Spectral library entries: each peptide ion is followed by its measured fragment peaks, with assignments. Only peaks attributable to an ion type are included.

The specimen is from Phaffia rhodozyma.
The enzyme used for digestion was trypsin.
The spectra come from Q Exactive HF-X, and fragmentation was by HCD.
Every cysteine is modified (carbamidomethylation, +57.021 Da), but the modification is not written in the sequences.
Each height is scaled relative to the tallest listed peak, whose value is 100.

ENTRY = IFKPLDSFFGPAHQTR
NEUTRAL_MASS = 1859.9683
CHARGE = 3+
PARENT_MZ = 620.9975
| # | Product m/z | RelativeIntensity | label |
| :-: | :-: | :-: | :-: |
| 1 | 1262.590 | 16 | y11+ |
| 2 | 1147.566 | 12 | y10+ |
| 3 | 1060.534 | 13 | y9+ |
| 4 | 913.463 | 48 | y8+ |
| 5 | 800.916 | 15 | y14++ |
| 6 | 792.403 | 7 | y14-NH3++ |
| 7 | 766.395 | 82 | y7+ |
| 8 | 736.868 | 75 | y13++ |
| 9 | 728.359 | 8 | y13-NH3++ |
| 10 | 727.862 | 7 | y13-H2O++ |
| 11 | 709.374 | 47 | y6+ |
| 12 | 688.342 | 13 | y12++ |
| 13 | 631.799 | 15 | y11++ |
| 14 | 612.320 | 16 | y5+ |
| 15 | 574.284 | 12 | y10++ |
| 16 | 560.271 | 10 | internal-PLDSF |
| 17 | 541.284 | 25 | y4+ |
| 18 | 534.614 | 19 | y14+++ iso1 |
| 19 | 534.279 | 15 | y14+++ |
| 20 | 491.581 | 8 | y13+++ |
| 21 | 457.235 | 12 | y8++ |
| 22 | 413.205 | 10 | internal-PLDS |
| 23 | 404.225 | 18 | y3+ |
| 24 | 383.701 | 26 | y7++ |
| 25 | 355.191 | 24 | y6++ |
| 26 | 326.171 | 37 | internal-PLD |
| 27 | 276.170 | 43 | y2+ |
| 28 | 271.146 | 10 | y4++ |
| 29 | 261.159 | 14 | b2+ |
| 30 | 235.108 | 10 | internal-SF |
| 31 | 233.165 | 47 | a2+ |
| 32 | 211.144 | 14 | internal-PL |
| 33 | 207.113 | 12 | internal-SF-CO |
| 34 | 183.149 | 34 | internal-PL-CO |
| 35 | 175.119 | 19 | y1+ |
| 36 | 120.081 | 100 | F immonium |
| 37 | 110.072 | 10 | H immonium |
//
Confidence: 99%

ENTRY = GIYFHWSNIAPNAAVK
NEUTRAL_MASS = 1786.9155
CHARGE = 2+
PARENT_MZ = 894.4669
| # | Product m/z | RelativeIntensity | label |
| :-: | :-: | :-: | :-: |
| 1 | 1308.687 | 22 | y12+ iso1 |
| 2 | 1307.684 | 20 | y12+ |
| 3 | 1190.578 | 67 | b10+ iso1 |
| 4 | 1189.577 | 57 | b10+ |
| 5 | 1170.625 | 55 | y11+ |
| 6 | 1119.542 | 30 | b9+ iso1 |
| 7 | 1118.539 | 28 | b9+ |
| 8 | 1005.457 | 14 | b8+ |
| 9 | 984.547 | 57 | y10+ |
| 10 | 897.515 | 14 | y9+ |
| 11 | 891.413 | 9 | b7+ |
| 12 | 886.456 | 8 | prec-NH3++ iso1 |
| 13 | 885.957 | 7 | prec-NH3++ |
| 14 | 804.382 | 31 | b6+ |
| 15 | 783.472 | 10 | y8+ |
| 16 | 776.388 | 18 | a6+ |
| 17 | 736.861 | 13 | b13++ iso1 |
| 18 | 736.359 | 10 | b13++ |
| 19 | 670.388 | 44 | y7+ |
| 20 | 654.847 | 31 | y12++ iso1 |
| 21 | 654.346 | 27 | y12++ |
| 22 | 618.303 | 47 | b5+ |
| 23 | 599.351 | 100 | y6+ |
| 24 | 590.308 | 39 | a5+ |
| 25 | 502.299 | 6 | y5+ |
| 26 | 453.246 | 21 | internal-PNAAV |
| 27 | 448.197 | 13 | internal-YFH |
| 28 | 388.255 | 14 | y4+ |
| 29 | 354.177 | 40 | internal-APNA |
| 30 | 334.176 | 48 | b3+ |
| 31 | 324.145 | 19 | internal-HW |
| 32 | 317.218 | 23 | y3+ |
| 33 | 296.151 | 8 | internal-HW-CO |
| 34 | 285.134 | 19 | internal-FH |
| 35 | 283.140 | 52 | internal-APN |
| 36 | 257.139 | 7 | internal-FH-CO |
| 37 | 246.181 | 33 | y2+ |
| 38 | 212.103 | 35 | internal-PN |
| 39 | 186.087 | 8 | internal-NA |
| 40 | 171.113 | 9 | b2+ |
| 41 | 147.113 | 37 | y1+ |
| 42 | 143.118 | 9 | a2+ |
| 43 | 136.076 | 53 | Y immonium |
| 44 | 130.086 | 17 | y1-NH3+ |
| 45 | 129.102 | 20 | y1-H2O+ |
| 46 | 120.081 | 16 | F immonium |
| 47 | 110.072 | 32 | H immonium |
//
Confidence: 99%

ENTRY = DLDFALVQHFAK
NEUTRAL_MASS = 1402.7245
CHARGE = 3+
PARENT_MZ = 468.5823
| # | Product m/z | RelativeIntensity | label |
| :-: | :-: | :-: | :-: |
| 1 | 913.526 | 11 | y8+ |
| 2 | 842.487 | 12 | y7+ |
| 3 | 729.404 | 20 | y6+ |
| 4 | 630.335 | 10 | y5+ |
| 5 | 613.308 | 7 | y5-NH3+ |
| 6 | 588.314 | 4 | y10++ |
| 7 | 579.304 | 2 | y10-H2O++ |
| 8 | 530.801 | 2 | y9++ |
| 9 | 512.259 | 3 | internal-VQHF |
| 10 | 502.277 | 10 | y4+ |
| 11 | 484.267 | 2 | y4-H2O+ |
| 12 | 457.266 | 7 | y8++ |
| 13 | 447.223 | 3 | internal-LDFA |
| 14 | 421.747 | 6 | y7++ |
| 15 | 365.217 | 4 | y3+ |
| 16 | 365.192 | 2 | internal-VQH |
| 17 | 356.171 | 2 | internal-HFA |
| 18 | 344.145 | 5 | b3+ |
| 19 | 334.139 | 21 | internal-DFA |
| 20 | 332.197 | 3 | internal-FAL |
| 21 | 285.134 | 4 | internal-HF |
| 22 | 263.102 | 26 | internal-DF |
| 23 | 235.107 | 39 | internal-DF-CO |
| 24 | 229.118 | 16 | b2+ |
| 25 | 219.113 | 5 | internal-FA |
| 26 | 218.150 | 4 | y2+ |
| 27 | 213.160 | 2 | internal-LV |
| 28 | 201.123 | 100 | a2+ |
| 29 | 191.118 | 5 | internal-FA-CO |
| 30 | 185.165 | 4 | internal-LV-CO |
| 31 | 185.128 | 4 | internal-AL |
| 32 | 183.113 | 9 | y3++ |
| 33 | 157.133 | 6 | internal-AL-CO |
| 34 | 147.113 | 5 | y1+ |
| 35 | 130.086 | 4 | y1-NH3+ |
| 36 | 129.102 | 6 | y1-H2O+ |
| 37 | 120.081 | 17 | F immonium |
| 38 | 110.071 | 3 | H immonium |
//
Confidence: 99%

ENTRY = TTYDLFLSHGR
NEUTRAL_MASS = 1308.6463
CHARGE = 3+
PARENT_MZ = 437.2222
| # | Product m/z | RelativeIntensity | label |
| :-: | :-: | :-: | :-: |
| 1 | 944.493 | 29 | y8+ |
| 2 | 829.466 | 19 | y7+ |
| 3 | 716.383 | 87 | y6+ |
| 4 | 569.315 | 96 | y5+ |
| 5 | 554.281 | 11 | y9++ |
| 6 | 472.751 | 13 | y8++ |
| 7 | 456.231 | 92 | y4+ |
| 8 | 415.237 | 17 | y7++ |
| 9 | 392.182 | 20 | internal-YDL |
| 10 | 380.146 | 15 | internal-TYD |
| 11 | 376.186 | 11 | internal-DLF |
| 12 | 369.199 | 29 | y3+ |
| 13 | 358.695 | 24 | y6++ |
| 14 | 279.097 | 45 | internal-YD |
| 15 | 261.159 | 11 | internal-LF |
| 16 | 251.102 | 19 | internal-YD-CO |
| 17 | 233.165 | 28 | internal-LF-CO |
| 18 | 232.141 | 23 | y2+ |
| 19 | 229.118 | 25 | internal-DL |
| 20 | 228.619 | 18 | y4++ |
| 21 | 225.099 | 15 | internal-SH |
| 22 | 203.102 | 43 | b2+ |
| 23 | 201.123 | 27 | internal-LS |
| 24 | 185.092 | 19 | b2-H2O+ |
| 25 | 175.119 | 37 | y1+ |
| 26 | 175.108 | 69 | a2+ |
| 27 | 136.076 | 100 | Y immonium |
| 28 | 120.081 | 96 | F immonium |
| 29 | 110.072 | 32 | H immonium |
//
Confidence: 99%